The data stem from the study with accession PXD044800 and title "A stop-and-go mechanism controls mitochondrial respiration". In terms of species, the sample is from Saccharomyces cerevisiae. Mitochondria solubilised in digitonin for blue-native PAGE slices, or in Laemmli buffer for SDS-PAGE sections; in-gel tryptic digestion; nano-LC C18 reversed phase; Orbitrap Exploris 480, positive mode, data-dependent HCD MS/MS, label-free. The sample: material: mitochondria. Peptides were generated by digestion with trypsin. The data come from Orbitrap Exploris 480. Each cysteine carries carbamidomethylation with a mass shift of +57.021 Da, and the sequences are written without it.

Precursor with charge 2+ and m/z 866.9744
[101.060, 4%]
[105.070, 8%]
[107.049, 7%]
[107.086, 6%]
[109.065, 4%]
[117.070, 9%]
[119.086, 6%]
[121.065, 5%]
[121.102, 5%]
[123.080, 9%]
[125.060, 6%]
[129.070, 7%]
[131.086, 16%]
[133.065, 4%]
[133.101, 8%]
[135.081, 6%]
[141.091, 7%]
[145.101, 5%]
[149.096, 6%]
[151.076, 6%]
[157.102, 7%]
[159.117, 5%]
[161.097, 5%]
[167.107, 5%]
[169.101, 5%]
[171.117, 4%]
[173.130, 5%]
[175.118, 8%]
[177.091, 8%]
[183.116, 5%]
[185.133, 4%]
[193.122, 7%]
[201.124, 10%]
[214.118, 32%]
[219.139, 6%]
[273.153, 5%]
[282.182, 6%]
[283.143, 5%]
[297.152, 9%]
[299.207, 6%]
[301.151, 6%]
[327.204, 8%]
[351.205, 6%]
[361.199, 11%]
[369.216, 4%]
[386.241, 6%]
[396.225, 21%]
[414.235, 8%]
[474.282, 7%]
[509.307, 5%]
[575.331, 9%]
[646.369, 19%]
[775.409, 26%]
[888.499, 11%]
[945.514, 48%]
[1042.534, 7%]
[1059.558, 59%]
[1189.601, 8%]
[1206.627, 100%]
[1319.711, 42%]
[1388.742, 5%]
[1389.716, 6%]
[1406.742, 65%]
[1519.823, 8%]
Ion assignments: 175.118 y1; 361.199 y2; 474.282 y3; 575.331 y4; 646.369 y5; 775.409 y6; 888.499 y7; 945.514 y8; 1059.558 y9; 1206.627 y10; 1319.711 y11; 1406.742 y12; 1519.823 y13; 214.118 b3; 327.204 b4; 414.235 b5; 1042.534 y9-NH3; 1189.601 y10-NH3; 1388.742 y12-H2O; 1389.716 y12-NH3; 396.225 b5-H2O; 509.307 b6-H2O; 299.207 a4; 386.241 a5; 173.130 int(LS-CO); 201.124 int(LS)
Candidate: GGVLSLFNGLEATIWR (confidence 0.99)
Mods: none
Chemical formula: C80H125N21O22
Explained intensity: 69%
Cleavages seen: 13 of 15
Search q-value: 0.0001
Source protein: Mitochondrial 2-oxodicarboxylate carrier 1 (ODC1, Q03028)
Organism: Saccharomyces cerevisiae
Precursor neutral mass: 1731.934 Da